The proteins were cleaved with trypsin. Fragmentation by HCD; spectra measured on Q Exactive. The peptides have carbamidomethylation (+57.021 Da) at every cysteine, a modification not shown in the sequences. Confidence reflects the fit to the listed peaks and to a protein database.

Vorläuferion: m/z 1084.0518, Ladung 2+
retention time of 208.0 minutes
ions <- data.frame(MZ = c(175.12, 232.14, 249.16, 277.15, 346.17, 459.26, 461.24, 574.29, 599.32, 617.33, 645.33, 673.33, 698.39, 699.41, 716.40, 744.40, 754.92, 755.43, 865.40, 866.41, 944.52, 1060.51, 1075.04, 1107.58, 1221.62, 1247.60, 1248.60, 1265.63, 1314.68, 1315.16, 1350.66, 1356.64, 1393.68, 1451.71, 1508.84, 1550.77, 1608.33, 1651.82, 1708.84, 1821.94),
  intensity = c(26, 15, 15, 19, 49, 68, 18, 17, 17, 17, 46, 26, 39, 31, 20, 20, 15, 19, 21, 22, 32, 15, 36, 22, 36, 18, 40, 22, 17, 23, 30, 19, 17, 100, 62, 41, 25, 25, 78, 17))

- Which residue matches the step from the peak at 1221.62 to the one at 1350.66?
  The gap is 129.04, which matches glutamate (E), residue mass 129.04.

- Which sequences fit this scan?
  TPFLGTVTENYSLVADGGIGR
How sure: 99%
Alternative assignments: none

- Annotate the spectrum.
  175.12: y1, 232.14: y2, 346.17: b3, 459.26: b4, 574.29: y6, 599.32: b6-H2O, 617.33: b6, 645.33: y7, 698.39: b7-H2O, 716.40: b7, 744.40: y8, 944.52: y10, 1075.04: prec-H2O(2+), 1107.58: y11, 1221.62: y12, 1350.66: y13, 1451.71: y14, 1550.77: y15, 1651.82: y16, 1708.84: b16, 1821.94: y18

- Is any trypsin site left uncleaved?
  The peptide contains none.

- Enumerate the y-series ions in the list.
  y1, y2, y6, y7, y8, y10, y11, y12, y13, y14, y15, y16 and y18.

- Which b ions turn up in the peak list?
  b3, b4, b6, b7 and b16.

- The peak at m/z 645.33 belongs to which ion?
  The m/z 645.33 peak is y7, meaning the last 7 residues (ADGGIGR), charge 1+.